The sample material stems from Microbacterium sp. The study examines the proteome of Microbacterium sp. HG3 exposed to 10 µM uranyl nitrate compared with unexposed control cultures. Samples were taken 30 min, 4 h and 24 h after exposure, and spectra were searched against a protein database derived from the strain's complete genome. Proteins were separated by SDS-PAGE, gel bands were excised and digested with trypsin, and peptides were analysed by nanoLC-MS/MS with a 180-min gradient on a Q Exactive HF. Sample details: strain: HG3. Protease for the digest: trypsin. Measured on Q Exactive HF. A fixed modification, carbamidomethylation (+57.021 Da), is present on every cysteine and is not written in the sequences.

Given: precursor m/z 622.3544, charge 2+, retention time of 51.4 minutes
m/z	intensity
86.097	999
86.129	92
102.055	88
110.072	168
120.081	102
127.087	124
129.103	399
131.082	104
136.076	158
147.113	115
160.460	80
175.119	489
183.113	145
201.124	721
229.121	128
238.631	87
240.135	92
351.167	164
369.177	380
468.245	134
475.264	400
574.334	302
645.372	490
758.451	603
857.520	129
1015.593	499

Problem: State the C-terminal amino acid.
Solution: The residue is arginine (R).

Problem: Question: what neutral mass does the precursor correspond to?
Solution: By the relation M = (m/z − 1.00728) × 2, M is 1242.694 Da.

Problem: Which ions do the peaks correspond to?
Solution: [(175.119, "y1"), (475.264, "y5"), (574.334, "y6"), (645.372, "y7"), (758.451, "y8"), (857.520, "y9"), (1015.593, "y11"), (229.121, "b2"), (369.177, "b4-H2O"), (468.245, "b5-H2O"), (102.055, "a1"), (201.124, "a2"), (86.097, "L/I immonium")]

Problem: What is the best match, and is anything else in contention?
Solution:
#1 EVGTVLAVASAAR	99%

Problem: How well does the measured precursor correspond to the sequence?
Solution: The calculated value is m/z 622.3539, and the resulting error is +0.8 ppm.

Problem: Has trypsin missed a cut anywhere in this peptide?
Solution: No, none.